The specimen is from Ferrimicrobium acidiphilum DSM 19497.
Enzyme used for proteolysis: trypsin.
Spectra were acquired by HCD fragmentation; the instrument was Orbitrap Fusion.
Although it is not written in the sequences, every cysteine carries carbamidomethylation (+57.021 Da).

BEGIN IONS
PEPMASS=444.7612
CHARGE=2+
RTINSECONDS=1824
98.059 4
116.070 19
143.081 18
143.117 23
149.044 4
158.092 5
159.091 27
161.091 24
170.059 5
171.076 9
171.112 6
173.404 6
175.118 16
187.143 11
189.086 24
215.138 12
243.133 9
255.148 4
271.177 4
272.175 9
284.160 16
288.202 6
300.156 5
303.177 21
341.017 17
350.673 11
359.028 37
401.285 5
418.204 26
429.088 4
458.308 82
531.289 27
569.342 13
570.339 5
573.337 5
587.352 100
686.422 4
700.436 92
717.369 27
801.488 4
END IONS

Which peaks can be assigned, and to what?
{"175.118": "y1 +R", "288.202": "y2 +L", "401.285": "y3 +L", "458.308": "y4 +G", "587.352": "y5 +E", "700.436": "y6 +L", "801.488": "y7 +T", "189.086": "b2 +ST", "158.092": "y1-NH3", "271.177": "y2-NH3", "569.342": "y5-H2O", "171.076": "b2-H2O", "284.160": "b3-H2O", "161.091": "a2", "187.143": "TL-CO internal", "215.138": "TL internal", "243.133": "LE internal", "300.156": "LEG internal"}

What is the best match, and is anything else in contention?
  STLEGLLR 99%
Likely also present: GIWLDAGR, charge 2, m/z 444.24; its peaks: b2 171.112, y3 303.177, y4 418.204, y5 531.289, y6 717.369